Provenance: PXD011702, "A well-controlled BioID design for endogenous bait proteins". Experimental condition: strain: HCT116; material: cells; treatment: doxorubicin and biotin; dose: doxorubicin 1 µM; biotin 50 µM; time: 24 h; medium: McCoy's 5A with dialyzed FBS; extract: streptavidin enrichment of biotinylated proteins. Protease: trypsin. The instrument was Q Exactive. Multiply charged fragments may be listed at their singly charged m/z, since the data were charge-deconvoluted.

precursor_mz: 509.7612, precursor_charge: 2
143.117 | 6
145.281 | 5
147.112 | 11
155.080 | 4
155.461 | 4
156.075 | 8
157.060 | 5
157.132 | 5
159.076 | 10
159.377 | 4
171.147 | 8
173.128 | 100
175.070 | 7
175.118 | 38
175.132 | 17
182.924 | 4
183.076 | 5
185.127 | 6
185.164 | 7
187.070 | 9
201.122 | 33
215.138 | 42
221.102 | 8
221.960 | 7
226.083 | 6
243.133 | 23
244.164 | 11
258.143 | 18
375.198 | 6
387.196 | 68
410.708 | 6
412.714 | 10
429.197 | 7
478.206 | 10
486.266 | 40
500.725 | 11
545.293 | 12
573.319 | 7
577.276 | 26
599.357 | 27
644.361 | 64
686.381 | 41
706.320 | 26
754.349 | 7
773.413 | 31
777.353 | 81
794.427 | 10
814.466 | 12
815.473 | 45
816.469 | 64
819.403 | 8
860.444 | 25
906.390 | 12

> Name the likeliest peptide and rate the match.
ASSSSLVPDR
Estimated probability: 99%
Other candidates: nothing close

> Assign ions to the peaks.
159.076 b_2
175.118 y_1
387.196 y_3
486.266 y_4
686.381 y_6
773.413 y_7
860.444 y_8

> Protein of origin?
Solute carrier family 35 member B1 (SLC35B1, P78383), residues 2 to 11.